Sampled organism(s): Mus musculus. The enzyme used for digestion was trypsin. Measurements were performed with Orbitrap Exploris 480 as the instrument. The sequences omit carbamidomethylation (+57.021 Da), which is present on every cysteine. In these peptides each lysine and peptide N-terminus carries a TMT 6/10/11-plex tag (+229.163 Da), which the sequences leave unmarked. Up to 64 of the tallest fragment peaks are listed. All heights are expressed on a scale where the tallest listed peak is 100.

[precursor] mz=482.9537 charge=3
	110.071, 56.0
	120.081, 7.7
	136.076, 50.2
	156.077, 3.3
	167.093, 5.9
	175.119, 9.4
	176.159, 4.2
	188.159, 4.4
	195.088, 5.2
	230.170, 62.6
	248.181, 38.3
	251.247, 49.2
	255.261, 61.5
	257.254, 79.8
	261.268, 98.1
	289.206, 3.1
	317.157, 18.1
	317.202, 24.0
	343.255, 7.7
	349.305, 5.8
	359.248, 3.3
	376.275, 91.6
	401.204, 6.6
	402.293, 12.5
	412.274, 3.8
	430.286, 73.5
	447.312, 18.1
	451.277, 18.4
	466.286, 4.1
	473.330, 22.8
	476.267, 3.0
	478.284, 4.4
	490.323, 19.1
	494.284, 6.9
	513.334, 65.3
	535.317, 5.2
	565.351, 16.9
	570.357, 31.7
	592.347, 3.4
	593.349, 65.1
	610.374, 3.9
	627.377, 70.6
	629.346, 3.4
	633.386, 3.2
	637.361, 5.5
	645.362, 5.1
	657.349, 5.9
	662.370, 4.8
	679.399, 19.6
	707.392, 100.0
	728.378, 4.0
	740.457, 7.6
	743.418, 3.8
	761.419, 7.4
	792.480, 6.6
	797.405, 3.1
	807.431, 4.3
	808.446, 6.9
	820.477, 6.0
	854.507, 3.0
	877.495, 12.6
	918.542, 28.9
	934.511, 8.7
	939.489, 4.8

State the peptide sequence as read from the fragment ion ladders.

Precursor: m/z 482.9537; charge: 3+; neutral mass: 1445.839 Da.

y series, read from the C-terminus, starting from water plus a proton (19.018):
y1 376.275: +357.257 = K(+229.16)
y2 513.334: +137.059 = H
y3 570.357: +57.023 = G
y4 627.377: +57.020 = G
y5 740.457: +113.080 = L/I
y6 854.507: +114.050 = N
Delta (MH+ - last y): 592.34 = a stretch that the mass alone does not identify

b ions in order from the N-terminus, measured from a proton (1.007):
b1 317.202: +316.195 = S with the terminal +229.16
b2 430.286: +113.084 = L/I
b3 593.349: +163.063 = Y
b4 707.392: +114.043 = N
b5 820.477: +113.085 = L/I
b6 877.495: +57.018 = G
b7 934.511: +57.016 = G
Last b ion to whole peptide (MH+, less water): 494.32 = a gap that could be H + K(+229.16)

Peptide matched to the spectrum: SLYNLGGHK, computed mass 1445.840 Da. The steps do not tell L from I, so the letters chosen there are not shown by the ladders.

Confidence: 99%
Peak labels: 110.07 -> imm H, 136.08 -> imm Y, 167.09 -> internal GH-CO, 195.09 -> internal GH, 230.17 -> cleaved tag, 289.21 -> a1, 317.20 -> b1, 359.25 -> y1-NH3, 376.28 -> y1, 402.29 -> a2, 412.27 -> b2-H2O, 430.29 -> b2, 513.33 -> y2, 565.35 -> a3, 570.36 -> y3, 593.35 -> b3, 627.38 -> y4, 679.40 -> a4, 707.39 -> b4, 740.46 -> y5, 792.48 -> a5, 820.48 -> b5, 854.51 -> y6, 877.50 -> b6, 934.51 -> b7